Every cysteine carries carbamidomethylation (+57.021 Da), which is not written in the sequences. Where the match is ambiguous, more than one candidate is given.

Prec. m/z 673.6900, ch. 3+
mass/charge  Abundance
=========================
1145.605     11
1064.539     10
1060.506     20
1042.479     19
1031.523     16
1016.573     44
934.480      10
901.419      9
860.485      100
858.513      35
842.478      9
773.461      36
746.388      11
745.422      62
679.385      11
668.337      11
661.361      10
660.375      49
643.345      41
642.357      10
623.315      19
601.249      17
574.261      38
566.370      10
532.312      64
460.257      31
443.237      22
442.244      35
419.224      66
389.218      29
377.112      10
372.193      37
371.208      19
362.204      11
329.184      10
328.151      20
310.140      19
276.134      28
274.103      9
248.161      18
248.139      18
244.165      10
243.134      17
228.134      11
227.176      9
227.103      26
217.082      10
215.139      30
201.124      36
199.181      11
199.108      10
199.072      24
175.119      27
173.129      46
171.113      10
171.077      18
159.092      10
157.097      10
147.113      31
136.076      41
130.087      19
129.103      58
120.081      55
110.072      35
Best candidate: QFIAPETSEGVSLQLGNTK (probable, 90%)
Modifications: none; Mass error: +8.0 ppm; Share of listed intensity explained: 71%; Backbone bonds with an ion: 14 of 18; Protein: D-glucuronyl C5-epimerase (GLCE, O94923)
Assignments: 860.485 (y8), 419.224 (y4), 532.312 (y5), 129.103 (y1-H2O), 120.081 (immonium F), 660.375 (y6), 173.129 (SL-CO internal), 1016.573 (y10), 643.345 (y6-NH3), 372.193 (b3-NH3), 201.124 (SL internal), 773.461 (y7), 442.244 (b4-H2O), 147.113 (y1), 460.257 (b4), 389.218 (b3), 276.134 (b2), 227.103 (PE internal), 199.072 (SE-H2O internal), 443.237 (b4-NH3), 1060.506 (b10), 328.151 (PET internal), 1042.479 (b10-H2O), 371.208 (b3-H2O), 310.140 (PET-H2O internal), 130.087 (y1-NH3), 248.161 (y2), 248.139 (a2), 601.249 (PETSEG internal), 668.337 (b6-H2O), 362.204 (y3), 1145.605 (y11), 171.113 (LG internal), 157.097 (GV internal), 217.082 (SE internal), 329.184 (SLQ internal), 199.108 (PE-CO internal), 642.357 (y6-H2O), 842.478 (y8-H2O), 274.103 (SEG internal)

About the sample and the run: The sample is from Homo sapiens. Sample details: strain: HEK293T; material: cells; method: Q Exactive, data-dependent MS/MS. Digestion protease: trypsin. The peptide ions were fragmented by HCD.